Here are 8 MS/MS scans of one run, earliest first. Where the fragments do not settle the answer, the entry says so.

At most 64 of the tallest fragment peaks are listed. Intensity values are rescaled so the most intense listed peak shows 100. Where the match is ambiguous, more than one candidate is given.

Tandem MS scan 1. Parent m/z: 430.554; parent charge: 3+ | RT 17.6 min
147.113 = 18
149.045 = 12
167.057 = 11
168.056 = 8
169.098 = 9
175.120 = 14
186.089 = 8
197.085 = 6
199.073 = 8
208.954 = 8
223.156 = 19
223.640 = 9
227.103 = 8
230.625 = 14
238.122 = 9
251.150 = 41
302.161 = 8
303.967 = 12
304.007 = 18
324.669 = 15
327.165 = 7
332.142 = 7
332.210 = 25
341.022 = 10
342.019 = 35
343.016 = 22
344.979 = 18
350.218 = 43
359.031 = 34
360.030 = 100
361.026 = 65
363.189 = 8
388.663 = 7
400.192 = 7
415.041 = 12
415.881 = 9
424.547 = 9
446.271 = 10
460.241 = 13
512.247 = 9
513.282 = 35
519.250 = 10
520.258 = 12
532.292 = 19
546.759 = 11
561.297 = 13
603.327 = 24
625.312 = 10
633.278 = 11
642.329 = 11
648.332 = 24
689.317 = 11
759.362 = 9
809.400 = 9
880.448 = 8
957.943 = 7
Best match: HLVYESDK[Carbamidomethyl]NK
Est. probability: 70%
Next best: something unlisted (confidence 30%)
What each peak is: y1 = 147.113 | a2 = 223.156 | y3++ = 223.640 | b2 = 251.150 | y5++ = 324.669 | b3-H2O = 332.210 | b3 = 350.218 | parent-H2O+++ = 424.547 | y3 = 446.271 | b4 = 513.282 | y8++ = 520.258 | y4 = 561.297 | b5 = 642.329 | y5 = 648.332 | y6-H2O = 759.362

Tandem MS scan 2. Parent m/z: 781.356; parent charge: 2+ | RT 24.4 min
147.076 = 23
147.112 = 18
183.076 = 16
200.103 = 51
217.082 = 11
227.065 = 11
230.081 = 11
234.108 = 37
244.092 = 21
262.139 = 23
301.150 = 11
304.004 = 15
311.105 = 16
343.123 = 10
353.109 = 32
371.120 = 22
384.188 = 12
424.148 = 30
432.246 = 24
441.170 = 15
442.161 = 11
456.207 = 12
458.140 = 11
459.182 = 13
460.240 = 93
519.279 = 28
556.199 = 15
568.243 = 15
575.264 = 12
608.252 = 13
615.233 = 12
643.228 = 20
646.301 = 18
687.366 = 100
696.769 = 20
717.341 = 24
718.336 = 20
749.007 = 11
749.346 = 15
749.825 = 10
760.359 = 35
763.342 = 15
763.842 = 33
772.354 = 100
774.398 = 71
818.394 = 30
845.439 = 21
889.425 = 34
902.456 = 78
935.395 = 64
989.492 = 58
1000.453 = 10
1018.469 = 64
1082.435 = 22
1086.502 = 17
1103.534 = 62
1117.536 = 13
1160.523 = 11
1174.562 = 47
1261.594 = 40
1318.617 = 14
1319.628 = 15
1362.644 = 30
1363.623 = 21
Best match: QN[Deamidated]GSANSGASPASGLDK
Est. probability: 99%
Molecular formula: C61H100N20O28 | Matched intensity: 49% | Protein match: Testican-2 (SPOCK2, A0AAA9TT86)
What each peak is: y1 = 147.112 | b2-NH3 = 227.065 | b2 = 244.092 | y2 = 262.139 | b4-NH3 = 371.120 | y4 = 432.246 | b5-H2O = 441.170 | b5-NH3 = 442.161 | b5 = 459.182 | y5 = 519.279 | b6-NH3 = 556.199 | b7-NH3 = 643.228 | y7 = 687.366 | y16++ = 717.341 | parent-H2O++ = 772.354 | y8 = 774.398 | y9 = 845.439 | y10 = 902.456 | y11 = 989.492 | y12-NH3 = 1086.502 | y12 = 1103.534 | y13 = 1174.562 | y14 = 1261.594 | y15 = 1318.617 | y15 isotope = 1319.628

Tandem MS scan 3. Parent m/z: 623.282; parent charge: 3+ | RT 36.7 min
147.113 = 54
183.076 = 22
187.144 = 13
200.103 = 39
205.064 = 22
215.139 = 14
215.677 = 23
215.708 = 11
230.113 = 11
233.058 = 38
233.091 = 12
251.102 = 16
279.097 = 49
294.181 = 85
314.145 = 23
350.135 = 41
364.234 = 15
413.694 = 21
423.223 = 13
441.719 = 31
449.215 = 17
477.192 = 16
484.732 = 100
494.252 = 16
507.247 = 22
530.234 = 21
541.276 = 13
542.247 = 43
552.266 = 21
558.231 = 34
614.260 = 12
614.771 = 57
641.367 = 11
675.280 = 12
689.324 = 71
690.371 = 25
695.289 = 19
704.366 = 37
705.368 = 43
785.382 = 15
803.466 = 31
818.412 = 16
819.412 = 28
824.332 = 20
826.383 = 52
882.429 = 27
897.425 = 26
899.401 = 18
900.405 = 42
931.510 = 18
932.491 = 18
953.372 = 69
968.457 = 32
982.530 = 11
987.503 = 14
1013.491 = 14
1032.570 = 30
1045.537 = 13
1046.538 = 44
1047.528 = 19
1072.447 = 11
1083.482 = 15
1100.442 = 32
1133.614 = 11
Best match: no confident match

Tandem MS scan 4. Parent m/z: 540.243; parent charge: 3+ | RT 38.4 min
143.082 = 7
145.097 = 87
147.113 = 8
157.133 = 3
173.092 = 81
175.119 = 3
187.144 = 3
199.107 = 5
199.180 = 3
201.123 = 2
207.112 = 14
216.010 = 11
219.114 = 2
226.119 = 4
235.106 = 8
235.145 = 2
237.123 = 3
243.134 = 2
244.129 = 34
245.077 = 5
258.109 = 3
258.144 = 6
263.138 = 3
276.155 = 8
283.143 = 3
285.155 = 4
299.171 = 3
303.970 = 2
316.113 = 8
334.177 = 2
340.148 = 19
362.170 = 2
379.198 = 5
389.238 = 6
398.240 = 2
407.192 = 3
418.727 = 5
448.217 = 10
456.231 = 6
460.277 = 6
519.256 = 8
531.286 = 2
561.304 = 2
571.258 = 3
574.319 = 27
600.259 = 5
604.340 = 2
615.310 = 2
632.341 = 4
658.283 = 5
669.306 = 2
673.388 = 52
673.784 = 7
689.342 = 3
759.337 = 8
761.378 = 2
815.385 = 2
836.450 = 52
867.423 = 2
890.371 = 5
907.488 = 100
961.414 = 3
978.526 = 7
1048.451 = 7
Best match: AADEALSAMTSN[Deamidated]GSHR
Est. probability: 90%
Molecular formula: C63H103N21O27S | Matched intensity: 7% | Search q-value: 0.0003 | Protein match: Stromal interaction molecule 1 (STIM1, Q58CP9)
What each peak is: b2 = 143.082 | y1 = 175.119 | b3 = 258.109 | y4 = 456.231 | y5 = 571.258 | y6 = 658.283 | y7 = 759.337 | y8 = 890.371 | b10 = 961.414 | b11 = 1048.451

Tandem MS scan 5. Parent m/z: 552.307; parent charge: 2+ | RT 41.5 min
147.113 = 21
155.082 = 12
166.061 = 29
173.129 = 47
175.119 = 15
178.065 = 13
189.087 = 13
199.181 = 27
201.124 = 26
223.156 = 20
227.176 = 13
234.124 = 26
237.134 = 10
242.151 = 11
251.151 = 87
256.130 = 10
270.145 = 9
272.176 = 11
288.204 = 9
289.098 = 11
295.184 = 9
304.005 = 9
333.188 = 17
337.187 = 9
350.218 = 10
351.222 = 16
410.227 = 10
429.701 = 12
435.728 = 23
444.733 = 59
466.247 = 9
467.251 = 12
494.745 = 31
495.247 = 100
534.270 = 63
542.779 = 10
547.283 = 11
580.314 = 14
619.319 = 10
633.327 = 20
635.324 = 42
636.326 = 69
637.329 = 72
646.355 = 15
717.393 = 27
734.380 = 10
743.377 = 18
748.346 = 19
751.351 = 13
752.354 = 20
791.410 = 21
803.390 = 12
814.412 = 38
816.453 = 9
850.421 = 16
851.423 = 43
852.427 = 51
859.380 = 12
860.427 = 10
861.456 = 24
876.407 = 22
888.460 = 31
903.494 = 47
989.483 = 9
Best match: TVSVAVVDGTR
Est. probability: 90%
Molecular formula: C46H82N14O17 | Matched intensity: 15% | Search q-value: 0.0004 | Protein match: A-kinase anchoring protein 12 (AKAP12, A0A3Q1MSB2)
What each peak is: a2 = 173.129 | y1 = 175.119 | b2 = 201.124 | b3-H2O = 270.145 | y3 = 333.188 | y5 = 547.283 | y6 = 646.355 | y7 = 717.393 | y8 = 816.453 | y9 = 903.494

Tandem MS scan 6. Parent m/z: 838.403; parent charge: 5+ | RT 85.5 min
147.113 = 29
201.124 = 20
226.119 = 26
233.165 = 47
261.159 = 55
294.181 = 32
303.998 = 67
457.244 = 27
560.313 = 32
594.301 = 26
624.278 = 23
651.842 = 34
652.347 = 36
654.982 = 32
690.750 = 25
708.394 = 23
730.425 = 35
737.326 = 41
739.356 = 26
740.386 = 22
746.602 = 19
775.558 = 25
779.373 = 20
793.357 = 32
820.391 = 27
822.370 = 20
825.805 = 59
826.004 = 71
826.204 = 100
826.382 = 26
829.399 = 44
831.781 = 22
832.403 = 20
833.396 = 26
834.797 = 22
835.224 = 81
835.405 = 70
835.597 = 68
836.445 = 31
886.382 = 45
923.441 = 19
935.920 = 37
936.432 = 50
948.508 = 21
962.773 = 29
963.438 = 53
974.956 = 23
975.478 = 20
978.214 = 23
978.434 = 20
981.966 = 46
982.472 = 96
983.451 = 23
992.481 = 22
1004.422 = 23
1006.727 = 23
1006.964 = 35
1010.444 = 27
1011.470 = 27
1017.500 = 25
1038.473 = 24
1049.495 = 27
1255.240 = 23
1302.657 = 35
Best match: N[Deamidated]TVHDQEHIMEHLEGVINKPEAEM[Oxidation]SPQELQLHYFK
Est. probability: 45%
Next best: NTVHDQ[Deamidated]EHIMEHLEGVINKPEAEM[Oxidation]SPQELQLHYFK (confidence 25%); something unlisted (confidence 30%)
The fragments leave the site open.
What each peak is (best match): y1 = 147.113 | y2 = 294.181 | y3 = 457.244 | y4 = 594.301 | b16+++ = 624.278 | y10++ = 651.842 | y10++ isotope = 652.347 | y16+++ = 654.982 | b13++ = 793.357 | y13++ = 833.396 | parent-H2O^5 = 834.797 | b15++ = 886.382 | b16++ = 935.920 | b25+++ = 962.773 | y16++ = 981.966 | y16++ isotope = 982.472 | b17-H2O++ = 983.451 | b18++ = 1049.495

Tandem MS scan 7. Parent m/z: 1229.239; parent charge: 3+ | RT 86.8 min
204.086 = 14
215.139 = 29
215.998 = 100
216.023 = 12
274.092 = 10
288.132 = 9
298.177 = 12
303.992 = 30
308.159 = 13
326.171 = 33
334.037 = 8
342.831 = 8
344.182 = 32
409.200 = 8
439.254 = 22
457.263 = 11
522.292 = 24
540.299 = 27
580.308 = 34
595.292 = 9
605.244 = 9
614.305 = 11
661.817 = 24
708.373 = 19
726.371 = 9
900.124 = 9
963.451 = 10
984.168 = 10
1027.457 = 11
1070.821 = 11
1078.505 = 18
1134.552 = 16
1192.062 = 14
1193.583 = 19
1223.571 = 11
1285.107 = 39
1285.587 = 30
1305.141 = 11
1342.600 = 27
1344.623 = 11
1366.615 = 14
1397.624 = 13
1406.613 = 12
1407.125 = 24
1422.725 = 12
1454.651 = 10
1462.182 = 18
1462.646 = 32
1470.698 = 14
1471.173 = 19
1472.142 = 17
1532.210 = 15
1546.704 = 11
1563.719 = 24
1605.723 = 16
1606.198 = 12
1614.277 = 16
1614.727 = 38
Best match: EITLTWQQ[Deamidated]DGEDLTQDM[Oxidation]ELVETRPSGDGTFQK selected as M+1
Est. probability: 55%
Next best: EITLTWQQDGEDLTQDM[Oxidation]ELVETRPSGDGTFQK selected as M+2 (confidence 20%); EITLTWQ[Deamidated]QDGEDLTQDM[Oxidation]ELVETRPSGDGTFQK selected as M+1 (confidence 10%)
Deamidation and a 13C precursor both add about 1 Da.
Protein match: Ig-like domain-containing protein (BoLA, F1MZQ5)
What each peak is (best match): a2 = 215.139 | int TW = 288.132 | b3-H2O = 326.171 | b3 = 344.182 | b4-H2O = 439.254 | b4 = 457.263 | b5-H2O = 540.299 | y5 = 580.308 | y12++ = 661.817 | b6-H2O = 726.371 | y17++ = 963.451 | y20++ = 1134.552 | y21++ = 1192.062 | y11 = 1193.583 | y23++ = 1285.107 | y24++ = 1342.600 | b23-NH3++ = 1366.615 | y25++ = 1407.125 | y26-NH3++ = 1462.646 | y26++ = 1471.173 | y28-H2O++ = 1605.723 | y28-NH3++ = 1606.198 | y28++ = 1614.727

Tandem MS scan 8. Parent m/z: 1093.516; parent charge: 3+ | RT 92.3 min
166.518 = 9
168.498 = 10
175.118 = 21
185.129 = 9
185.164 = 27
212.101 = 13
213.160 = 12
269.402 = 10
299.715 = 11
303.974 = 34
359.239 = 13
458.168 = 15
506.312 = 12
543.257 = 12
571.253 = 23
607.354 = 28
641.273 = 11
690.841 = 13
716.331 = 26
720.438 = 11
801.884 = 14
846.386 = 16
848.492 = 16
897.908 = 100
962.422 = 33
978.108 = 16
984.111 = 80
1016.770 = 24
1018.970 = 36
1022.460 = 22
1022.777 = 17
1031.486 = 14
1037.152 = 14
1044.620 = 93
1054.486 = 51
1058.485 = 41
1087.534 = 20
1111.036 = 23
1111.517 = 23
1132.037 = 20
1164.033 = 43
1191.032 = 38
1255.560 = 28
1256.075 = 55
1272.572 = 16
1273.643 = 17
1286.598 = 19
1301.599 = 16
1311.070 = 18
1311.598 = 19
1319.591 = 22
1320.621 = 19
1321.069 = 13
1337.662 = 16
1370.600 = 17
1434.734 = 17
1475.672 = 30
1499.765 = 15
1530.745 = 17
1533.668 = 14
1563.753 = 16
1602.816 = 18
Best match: VLDPNTQEC[Carbamidomethyl]LALEPGLDDIMENSRDYNR selected as M+1
Est. probability: 85%
Next best: something unlisted (confidence 15%)
Molecular formula: C136H217N39O51S2 | Matched intensity: 39% | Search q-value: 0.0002 | Protein match: Angiotensin-converting enzyme 2 (ACE2, Q58DD0)
What each peak is: y1 = 175.118 | a2 = 185.164 | b2 = 213.160 | y15++ = 897.908 | y16++ = 962.422 | y25+++ = 984.111 | y17++ = 1018.970 | y26+++ = 1022.460 | y18++ = 1054.486 | y19++ = 1111.036 | y20++ = 1191.032 | y21++ = 1255.560 | y22-NH3++ = 1311.070 | y22++ = 1319.591 | b12-NH3 = 1337.662 | y25++ = 1475.672 | b14-NH3 = 1563.753

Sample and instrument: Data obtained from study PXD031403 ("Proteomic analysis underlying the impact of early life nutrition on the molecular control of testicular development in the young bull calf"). Species: Bos taurus. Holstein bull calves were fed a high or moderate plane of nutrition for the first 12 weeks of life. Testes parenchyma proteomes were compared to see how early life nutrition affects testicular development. Conditions of this sample: material: testes parenchyma. The peptides result from digestion with trypsin. Data were collected with HCD fragmentation on Q Exactive.